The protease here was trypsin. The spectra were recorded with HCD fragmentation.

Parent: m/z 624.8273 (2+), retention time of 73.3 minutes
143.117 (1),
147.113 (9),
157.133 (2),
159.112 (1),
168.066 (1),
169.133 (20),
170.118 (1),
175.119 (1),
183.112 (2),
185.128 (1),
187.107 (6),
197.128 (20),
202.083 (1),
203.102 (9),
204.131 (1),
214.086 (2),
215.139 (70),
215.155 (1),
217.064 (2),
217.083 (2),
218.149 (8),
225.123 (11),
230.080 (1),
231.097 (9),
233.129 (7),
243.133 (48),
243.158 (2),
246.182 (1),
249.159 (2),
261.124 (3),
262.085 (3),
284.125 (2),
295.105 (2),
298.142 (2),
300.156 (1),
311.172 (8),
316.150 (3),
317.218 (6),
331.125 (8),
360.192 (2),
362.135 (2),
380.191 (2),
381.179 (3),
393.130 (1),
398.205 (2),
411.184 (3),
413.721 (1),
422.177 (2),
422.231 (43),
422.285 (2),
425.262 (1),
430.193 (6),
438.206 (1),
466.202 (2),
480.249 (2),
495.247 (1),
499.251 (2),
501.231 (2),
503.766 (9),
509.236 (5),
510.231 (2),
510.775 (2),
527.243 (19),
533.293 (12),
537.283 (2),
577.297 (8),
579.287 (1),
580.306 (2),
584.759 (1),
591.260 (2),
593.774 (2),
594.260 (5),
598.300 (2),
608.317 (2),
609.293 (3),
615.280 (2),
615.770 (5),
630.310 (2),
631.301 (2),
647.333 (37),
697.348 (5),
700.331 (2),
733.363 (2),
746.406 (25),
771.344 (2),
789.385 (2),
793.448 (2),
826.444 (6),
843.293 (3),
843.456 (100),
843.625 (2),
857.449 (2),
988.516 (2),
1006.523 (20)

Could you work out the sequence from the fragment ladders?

For precursor m/z 624.8273 and charge 2+: neutral mass 1247.640 Da.

The y series goes from the C-terminus, and its starting value is water plus a proton (19.018):
y1 147.113: +128.095 = K
y2 218.149: +71.036 = A
y3 317.218: +99.069 = V
y5 533.293: +216.075 = a gap that could be D + T, or E + S
y6 647.333: +114.040 = N
y7 746.406: +99.073 = V
y8 843.456: +97.050 = P
y9 1006.523: +163.067 = Y
Step from the last y ion to MH+: 242.12 = a gap that could be E + L/I, or K + N

Sequence with mass gaps: {242.12}YPVN{216.075}VAK.

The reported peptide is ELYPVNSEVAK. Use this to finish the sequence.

- EL: calculated 242.127, observed 242.12
- SE: calculated 216.075, observed 216.075
Calculated mass 1247.640 Da; observed 1247.640 Da.

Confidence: very strong, 99%
Explained peaks:
* 147.113 = y1
* 218.149 = y2
* 317.218 = y3
* 533.293 = y5
* 647.333 = y6
* 746.406 = y7
* 843.456 = y8
* 422.231 = y8^2
* 1006.523 = y9
* 503.766 = y9^2
* 243.133 = b2
* 630.310 = y6-NH3
* 413.721 = y8-NH3^2
* 988.516 = y9-H2O
* 495.247 = y9-NH3^2
* 225.123 = b2-H2O
* 215.139 = a2
* 169.133 = internal PV-CO
* 197.128 = internal PV
* 202.083 = internal NS
* 217.083 = internal SE
* 233.129 = internal YP-CO
* 261.124 = internal YP
* 298.142 = internal SEV-H2O
* 300.156 = internal EVA
* 311.172 = internal PVN
* 316.150 = internal SEV
* 331.125 = internal NSE
* 360.192 = internal YPV
* 398.205 = internal PVNS
* 430.193 = internal VNSE
* 527.243 = internal PVNSE